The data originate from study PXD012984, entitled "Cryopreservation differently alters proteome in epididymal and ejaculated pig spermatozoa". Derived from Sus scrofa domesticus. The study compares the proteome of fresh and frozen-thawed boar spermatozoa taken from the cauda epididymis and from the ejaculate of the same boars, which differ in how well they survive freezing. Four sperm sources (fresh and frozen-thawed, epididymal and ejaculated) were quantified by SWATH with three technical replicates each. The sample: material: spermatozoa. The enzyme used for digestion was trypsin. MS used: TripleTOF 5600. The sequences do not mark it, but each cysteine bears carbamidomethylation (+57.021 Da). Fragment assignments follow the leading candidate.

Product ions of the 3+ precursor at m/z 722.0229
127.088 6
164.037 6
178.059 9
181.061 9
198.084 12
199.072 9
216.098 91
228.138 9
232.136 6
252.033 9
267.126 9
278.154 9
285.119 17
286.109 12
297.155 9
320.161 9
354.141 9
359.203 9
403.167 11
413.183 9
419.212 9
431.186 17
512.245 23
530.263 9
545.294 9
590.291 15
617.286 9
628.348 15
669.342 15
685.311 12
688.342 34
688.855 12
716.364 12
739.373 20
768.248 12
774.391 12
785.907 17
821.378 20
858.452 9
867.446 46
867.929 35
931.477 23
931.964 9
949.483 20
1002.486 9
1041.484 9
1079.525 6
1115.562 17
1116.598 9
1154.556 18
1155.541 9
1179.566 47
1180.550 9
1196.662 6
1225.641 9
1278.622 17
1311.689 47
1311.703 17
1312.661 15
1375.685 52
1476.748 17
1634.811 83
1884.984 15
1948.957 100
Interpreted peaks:
| m/z | ion |
|---|---|
| 1948.957 | y17 |
| 216.098 | b2 |
| 1634.811 | y14 |
| 1375.685 | y11 |
| 1311.689 | y11-CH4SO |
| 1179.566 | y9 |
| 867.446 | y15++ |
| 688.342 | y11++ |
| 931.477 | y16++ |
| 512.245 | b5-H2O |
| 949.483 | y7 |
| 821.378 | y6 |
| 285.119 | b3-H2O |
| 431.186 | b4 |
| 1115.562 | y9-CH4SO |
| 1278.622 | y10 |
| 1476.748 | y12 |
| 590.291 | y9++ |
| 198.084 | b2-H2O |
| 286.109 | b3-NH3 |
| 774.391 | y13++ |
| 199.072 | b2-NH3 |
| 413.183 | b4-H2O |
| 530.263 | b5 |
| 545.294 | y4 |
| 617.286 | b6 |
| 858.452 | y15-H2O++ |
Top candidate: SQSQVSATPVTEKEM(ox)ELQR 99%
Modified residues: oxidation on M15
Chemical formula: C88H150N26O35S
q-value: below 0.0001